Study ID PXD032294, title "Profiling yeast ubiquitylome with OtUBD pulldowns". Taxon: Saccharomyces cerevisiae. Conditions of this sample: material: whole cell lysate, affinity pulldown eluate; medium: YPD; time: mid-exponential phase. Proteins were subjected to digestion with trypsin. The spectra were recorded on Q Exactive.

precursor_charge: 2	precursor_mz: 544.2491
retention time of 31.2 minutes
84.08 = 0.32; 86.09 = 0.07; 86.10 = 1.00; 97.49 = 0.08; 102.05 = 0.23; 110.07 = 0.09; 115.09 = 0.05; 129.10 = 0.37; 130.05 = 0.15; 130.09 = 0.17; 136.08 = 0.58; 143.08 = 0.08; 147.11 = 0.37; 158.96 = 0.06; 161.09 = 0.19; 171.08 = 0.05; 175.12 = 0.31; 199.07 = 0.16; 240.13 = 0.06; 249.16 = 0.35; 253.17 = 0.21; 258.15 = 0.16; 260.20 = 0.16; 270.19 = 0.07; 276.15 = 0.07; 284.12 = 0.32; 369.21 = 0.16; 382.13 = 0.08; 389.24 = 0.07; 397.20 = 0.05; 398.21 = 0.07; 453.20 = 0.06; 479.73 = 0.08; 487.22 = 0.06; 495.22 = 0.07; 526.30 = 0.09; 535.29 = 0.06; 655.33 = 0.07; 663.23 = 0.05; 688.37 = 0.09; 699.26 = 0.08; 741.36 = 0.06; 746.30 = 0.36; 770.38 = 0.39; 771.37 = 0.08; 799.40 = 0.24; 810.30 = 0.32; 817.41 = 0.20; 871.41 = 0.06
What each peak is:
86.10 imm(L/I)
129.10 y1-H2O
147.11 y1
84.08 imm(K-NH3)
102.05 a1
130.09 y1-NH3
258.15 y2-H2O
199.07 b2-H2O
130.05 b1
526.30 y4
110.07 imm(H)
699.26 b6
479.73 y8^2
382.13 internal DEH
276.15 y2
495.22 internal DEHI
389.24 y3
871.41 y7
Candidate sequences:
- [Acetyl]-SSTDEHIEK (confidence 99%)
PTMs: acetylation on the N-terminus; Formula: C44H70N12O20; Precursor error: +0.7 ppm; Explained intensity: 42%; Backbone bonds with an ion: 6 of 8; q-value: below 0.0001; Protein: ATP-dependent permease PDR12 (PDR12, Q02785); Taxon: Saccharomyces cerevisiae; Order not shown by the fragments: T3-E5